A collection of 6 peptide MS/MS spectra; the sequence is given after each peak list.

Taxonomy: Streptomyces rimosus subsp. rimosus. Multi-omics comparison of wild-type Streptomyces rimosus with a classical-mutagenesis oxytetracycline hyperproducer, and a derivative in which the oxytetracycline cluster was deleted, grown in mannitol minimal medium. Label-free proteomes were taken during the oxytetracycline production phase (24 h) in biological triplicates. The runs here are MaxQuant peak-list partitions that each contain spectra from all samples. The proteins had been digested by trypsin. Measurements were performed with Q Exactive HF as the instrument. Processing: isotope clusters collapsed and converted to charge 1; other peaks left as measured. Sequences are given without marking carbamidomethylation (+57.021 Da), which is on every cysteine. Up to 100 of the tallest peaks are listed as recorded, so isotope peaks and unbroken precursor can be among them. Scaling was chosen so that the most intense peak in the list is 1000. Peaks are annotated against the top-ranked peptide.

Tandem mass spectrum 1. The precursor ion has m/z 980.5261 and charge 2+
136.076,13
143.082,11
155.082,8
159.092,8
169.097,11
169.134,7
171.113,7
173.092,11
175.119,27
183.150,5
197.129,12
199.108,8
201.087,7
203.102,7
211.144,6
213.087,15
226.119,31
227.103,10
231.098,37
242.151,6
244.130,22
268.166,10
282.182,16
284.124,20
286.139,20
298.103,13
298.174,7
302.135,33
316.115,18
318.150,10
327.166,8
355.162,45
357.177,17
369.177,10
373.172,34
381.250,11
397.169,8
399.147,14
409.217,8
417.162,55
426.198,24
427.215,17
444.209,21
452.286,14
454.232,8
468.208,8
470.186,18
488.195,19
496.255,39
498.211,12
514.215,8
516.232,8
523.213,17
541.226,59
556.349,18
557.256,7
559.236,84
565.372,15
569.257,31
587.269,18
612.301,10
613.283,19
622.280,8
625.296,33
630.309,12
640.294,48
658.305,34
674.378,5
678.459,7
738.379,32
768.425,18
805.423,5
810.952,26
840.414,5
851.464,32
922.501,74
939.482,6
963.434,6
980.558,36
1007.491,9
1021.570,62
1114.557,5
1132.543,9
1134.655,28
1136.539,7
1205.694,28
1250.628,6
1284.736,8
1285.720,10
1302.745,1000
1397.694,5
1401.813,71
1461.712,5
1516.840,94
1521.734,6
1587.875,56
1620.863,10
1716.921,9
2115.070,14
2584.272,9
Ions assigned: 175.119: y1+ +R | 409.217: y3+ +AY | 496.255: y4+ +S | 625.296: y5+ +E | 738.379: y6+ +I | 851.464: y7+ +L | 922.501: y8+ +A | 1021.570: y9+ +V | 1134.655: y10+ +L | 1205.694: y11+ +A | 1302.745: y12+ +P | 1401.813: y13+ +V | 1516.840: y14+ +D | 1587.875: y15+ +A | 1716.921: y16+ +E | 143.082: b2+ +AA | 244.130: b3+ +T | 373.172: b4+ +E | 444.209: b5+ +A | 559.236: b6+ +D | 658.305: b7+ +V | 939.482: b10+ +PAL | 1284.736: y12-H2O+ | 1285.720: y12-NH3+ | 226.119: b3-H2O+ | 355.162: b4-H2O+ | 426.198: b5-H2O+ | 541.226: b6-H2O+ | 640.294: b7-H2O+ | 630.309: a7+ | 155.082: int. AT-H2O | 169.097: int. PA | 169.134: int. VP-CO | 171.113: int. VA | 173.092: int. AT | 197.129: int. VP | 201.087: int. EA | 203.102: int. TE-CO | 213.087: int. TE-H2O | 231.098: int. TE | 268.166: int. VPA | 282.182: int. PAL | 284.124: int. ATE-H2O | 286.139: int. ADV | 298.103: int. EAD-H2O | 302.135: int. ATE | 316.115: int. EAD | 381.250: int. VPAL | 417.162: int. TEAD | 452.286: int. PALVA | 565.372: int. PALVAL | 136.076: Imm-Y
Leading candidate: AATEADVPALVALIESAYR 99%

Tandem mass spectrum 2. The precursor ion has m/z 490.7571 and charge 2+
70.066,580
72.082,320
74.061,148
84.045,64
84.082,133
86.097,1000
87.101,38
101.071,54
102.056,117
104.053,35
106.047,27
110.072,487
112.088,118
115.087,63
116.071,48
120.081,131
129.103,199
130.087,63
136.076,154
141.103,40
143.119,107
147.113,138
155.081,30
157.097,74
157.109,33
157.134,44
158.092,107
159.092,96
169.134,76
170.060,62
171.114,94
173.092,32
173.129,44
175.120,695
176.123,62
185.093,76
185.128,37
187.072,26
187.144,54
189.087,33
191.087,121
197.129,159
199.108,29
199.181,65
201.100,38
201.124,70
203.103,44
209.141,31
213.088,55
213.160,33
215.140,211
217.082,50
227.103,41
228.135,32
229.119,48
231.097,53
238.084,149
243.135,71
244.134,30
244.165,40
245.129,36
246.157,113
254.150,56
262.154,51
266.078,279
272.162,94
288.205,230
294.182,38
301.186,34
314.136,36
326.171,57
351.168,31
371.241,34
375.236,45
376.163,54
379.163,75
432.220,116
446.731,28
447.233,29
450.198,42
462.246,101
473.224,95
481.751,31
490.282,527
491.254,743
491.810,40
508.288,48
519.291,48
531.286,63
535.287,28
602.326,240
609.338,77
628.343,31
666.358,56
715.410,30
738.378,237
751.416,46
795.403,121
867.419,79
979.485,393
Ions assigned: 175.120: y1+ +R | 508.288: y4+ +GLY | 609.338: y5+ +T | 738.378: y6+ +E | 867.419: y7+ +E | 243.135: b2+ +LE | 473.224: b4+ +ET | 157.109: y1-H2O+ | 158.092: y1-NH3+ | 215.140: a2+ | 481.751: p-H2O++ | 254.150: int. TGL-H2O | 272.162: int. TGL | 74.061: Imm-T | 84.045: Imm-E-H2O | 86.097: Imm-L/I | 102.056: Imm-E | 112.088: Imm-R-NH3 | 136.076: Imm-Y | 87.101: Imm-L/I isotope | 176.123: y1+ isotope
Leading candidate: LEETGLYR 98%

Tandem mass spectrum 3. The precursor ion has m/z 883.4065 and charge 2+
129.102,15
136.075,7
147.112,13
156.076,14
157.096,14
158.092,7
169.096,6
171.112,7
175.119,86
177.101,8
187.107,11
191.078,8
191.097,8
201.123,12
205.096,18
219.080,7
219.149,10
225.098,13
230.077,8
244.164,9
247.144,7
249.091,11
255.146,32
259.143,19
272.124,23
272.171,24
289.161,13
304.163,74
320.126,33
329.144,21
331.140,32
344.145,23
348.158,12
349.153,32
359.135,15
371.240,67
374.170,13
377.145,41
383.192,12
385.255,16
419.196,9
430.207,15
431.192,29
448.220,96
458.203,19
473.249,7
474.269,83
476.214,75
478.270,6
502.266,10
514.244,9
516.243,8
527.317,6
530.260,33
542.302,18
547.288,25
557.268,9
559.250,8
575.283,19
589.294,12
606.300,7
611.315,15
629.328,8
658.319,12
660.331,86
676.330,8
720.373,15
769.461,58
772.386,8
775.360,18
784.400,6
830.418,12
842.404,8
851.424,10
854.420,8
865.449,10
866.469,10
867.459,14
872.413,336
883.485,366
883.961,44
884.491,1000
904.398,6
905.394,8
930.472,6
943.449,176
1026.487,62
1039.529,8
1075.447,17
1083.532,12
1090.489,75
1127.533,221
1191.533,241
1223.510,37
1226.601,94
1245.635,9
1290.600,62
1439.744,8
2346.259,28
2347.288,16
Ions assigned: 175.119: y1+ +R | 304.163: y2+ +E | 474.269: y4+ +AV | 589.294: y5+ +D | 660.331: y6+ +A | 775.360: y7+ +D | 872.413: y8+ +P | 943.449: y9+ +A | 1090.489: y10+ +M(ox) | 1191.533: y11+ +T | 1290.600: y12+ +V | 157.096: b2+ +VG | 272.124: b3+ +D | 329.144: b4+ +G | 476.214: b5+ +F | 575.283: b6+ +V | 676.330: b7+ +T | 158.092: y1-NH3+ | 1026.487: y10-CH4SO+ | 1127.533: y11-CH4SO+ | 1226.601: y12-CH4SO+ | 458.203: b5-H2O+ | 557.268: b6-H2O+ | 658.319: b7-H2O+ | 129.102: a2+ | 448.220: a5+ | 547.288: a6+ | 169.096: int. AP | 171.112: int. AV | 177.101: int. GF-CO | 201.123: int. VT | 205.096: int. GF | 219.080: int. M(ox)A | 219.149: int. FV-CO | 230.077: int. GDG | 247.144: int. FV | 249.091: int. TM(ox) | 320.126: int. DGF | 348.158: int. VTM(ox) | 377.145: int. GDGF | 419.196: int. DGFV
Leading candidate: VGDGFVTM(ox)APDADAVER 99%

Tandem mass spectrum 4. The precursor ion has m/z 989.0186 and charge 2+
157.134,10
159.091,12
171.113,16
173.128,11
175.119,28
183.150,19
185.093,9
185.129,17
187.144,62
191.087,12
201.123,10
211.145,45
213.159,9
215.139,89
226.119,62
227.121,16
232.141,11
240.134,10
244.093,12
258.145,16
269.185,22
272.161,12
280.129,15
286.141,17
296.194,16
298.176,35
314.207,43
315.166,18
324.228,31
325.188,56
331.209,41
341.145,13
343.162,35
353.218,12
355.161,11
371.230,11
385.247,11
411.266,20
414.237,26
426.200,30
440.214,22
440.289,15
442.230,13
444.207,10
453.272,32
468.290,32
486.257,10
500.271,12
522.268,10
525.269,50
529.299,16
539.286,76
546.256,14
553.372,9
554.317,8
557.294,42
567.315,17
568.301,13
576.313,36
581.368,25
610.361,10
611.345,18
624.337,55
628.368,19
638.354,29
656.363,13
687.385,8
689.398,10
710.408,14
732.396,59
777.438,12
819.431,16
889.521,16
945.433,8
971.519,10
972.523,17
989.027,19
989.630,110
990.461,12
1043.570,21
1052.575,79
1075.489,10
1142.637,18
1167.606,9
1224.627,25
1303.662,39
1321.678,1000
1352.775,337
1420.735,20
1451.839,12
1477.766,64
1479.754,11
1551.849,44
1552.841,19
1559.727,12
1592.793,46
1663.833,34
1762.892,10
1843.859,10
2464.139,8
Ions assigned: 175.119: y1+ +R | 232.141: y2+ +G | 576.313: y6+ | 689.398: y7+ +I | 1052.575: y10+ +YIS | 1167.606: y11+ +D | 1224.627: y12+ +G | 1321.678: y13+ +P | 1420.735: y14+ +V | 1477.766: y15+ +G | 1592.793: y16+ +D | 1663.833: y17+ +A | 1762.892: y18+ +V | 215.139: b2+ +TI | 314.207: b3+ +V | 385.247: b4+ +A | 500.271: b5+ +D | 557.294: b6+ +G | 656.363: b7+ +V | 1303.662: y13-H2O+ | 296.194: b3-H2O+ | 539.286: b6-H2O+ | 638.354: b7-H2O+ | 187.144: a2+ | 529.299: a6+ | 628.368: a7+ | 171.113: int. VA | 173.128: int. IS-CO | 201.123: int. IS | 213.159: int. IV | 240.134: int. SGL-H2O | 244.093: int. ADG | 258.145: int. SGL | 286.141: int. VAD | 315.166: int. SGLG | 343.162: int. VADG | 546.256: int. PGDYI
Leading candidate: TIVADGVPGDYISISSGLGR 99%

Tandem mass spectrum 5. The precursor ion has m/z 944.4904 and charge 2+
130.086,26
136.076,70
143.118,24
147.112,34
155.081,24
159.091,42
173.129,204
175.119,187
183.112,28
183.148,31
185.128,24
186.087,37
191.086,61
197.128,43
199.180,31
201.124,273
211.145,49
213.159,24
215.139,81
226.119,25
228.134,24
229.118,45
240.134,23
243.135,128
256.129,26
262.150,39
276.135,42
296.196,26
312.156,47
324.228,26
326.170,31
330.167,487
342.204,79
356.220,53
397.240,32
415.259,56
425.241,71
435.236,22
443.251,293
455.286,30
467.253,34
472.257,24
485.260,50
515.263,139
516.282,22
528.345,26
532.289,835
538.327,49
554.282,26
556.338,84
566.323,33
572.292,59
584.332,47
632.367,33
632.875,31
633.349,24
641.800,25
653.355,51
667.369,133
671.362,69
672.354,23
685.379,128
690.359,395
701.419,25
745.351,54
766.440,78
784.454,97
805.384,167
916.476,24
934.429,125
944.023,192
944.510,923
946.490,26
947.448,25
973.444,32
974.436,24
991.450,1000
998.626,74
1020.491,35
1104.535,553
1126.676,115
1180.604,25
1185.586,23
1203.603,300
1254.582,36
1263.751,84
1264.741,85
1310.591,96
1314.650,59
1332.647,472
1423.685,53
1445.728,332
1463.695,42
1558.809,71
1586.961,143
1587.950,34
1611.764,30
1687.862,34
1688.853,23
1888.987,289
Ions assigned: 175.119: y1+ +R | 435.236: y3+ +PY | 532.289: y4+ +P | 690.359: y6+ +GT | 805.384: y7+ +D | 934.429: y8+ +E | 991.450: y9+ +G | 1104.535: y10+ +L | 1203.603: y11+ +V | 1332.647: y12+ +E | 1445.728: y13+ +I | 1558.809: y14+ +I | 1687.862: y15+ +E | 201.124: b2+ +TV | 330.167: b3+ +E | 443.251: b4+ +I | 556.338: b5+ +I | 685.379: b6+ +E | 784.454: b7+ +V | 515.263: y4-NH3+ | 672.354: y6-H2O+ | 973.444: y9-H2O+ | 1185.586: y11-H2O+ | 183.112: b2-H2O+ | 312.156: b3-H2O+ | 425.241: b4-H2O+ | 538.327: b5-H2O+ | 667.369: b6-H2O+ | 766.440: b7-H2O+ | 1180.604: b11-H2O+ | 173.129: a2+ | 415.259: a4+ | 213.159: int. VL | 215.139: int. EI-CO | 229.118: int. VE | 243.135: int. EI | 256.129: int. GTP | 342.204: int. VEI | 356.220: int. EII | 455.286: int. VEII | 485.260: int. EIIE | 136.076: Imm-Y | 1688.853: y15+ isotope
Leading candidate: TVEIIEVLGEDGTPPYR 99%

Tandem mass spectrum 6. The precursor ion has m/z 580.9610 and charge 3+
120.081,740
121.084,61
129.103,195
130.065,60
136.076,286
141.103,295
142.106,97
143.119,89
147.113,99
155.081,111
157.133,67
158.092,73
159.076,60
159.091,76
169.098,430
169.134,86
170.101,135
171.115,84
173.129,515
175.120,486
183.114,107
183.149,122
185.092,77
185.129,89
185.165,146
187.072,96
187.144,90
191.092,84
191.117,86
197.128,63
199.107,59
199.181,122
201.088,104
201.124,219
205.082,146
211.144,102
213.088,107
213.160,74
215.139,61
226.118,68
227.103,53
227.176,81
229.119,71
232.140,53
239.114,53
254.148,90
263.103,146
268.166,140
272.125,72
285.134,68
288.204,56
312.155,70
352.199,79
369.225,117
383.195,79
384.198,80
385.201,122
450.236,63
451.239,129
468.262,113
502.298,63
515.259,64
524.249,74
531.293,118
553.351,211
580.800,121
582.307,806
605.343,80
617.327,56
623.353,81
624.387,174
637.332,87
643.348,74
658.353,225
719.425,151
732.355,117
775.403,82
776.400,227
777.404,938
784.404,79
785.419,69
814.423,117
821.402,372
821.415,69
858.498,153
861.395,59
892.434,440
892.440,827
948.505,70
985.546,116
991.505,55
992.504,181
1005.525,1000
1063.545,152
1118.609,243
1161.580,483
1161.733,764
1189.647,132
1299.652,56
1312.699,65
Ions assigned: 205.082: y2+ +DA | 991.505: y10+ | 821.402: b7+ | 892.440: b8+ +A | 1005.525: b9+ +L | 1118.609: b10+ +I | 1189.647: b11+ +A | 187.072: y2-H2O+ | 732.355: b6-H2O+ | 272.125: int. AEA | 120.081: Imm-F | 121.084: Imm-F isotope
Leading candidate: RHQAEQAALIAEAFDA 90%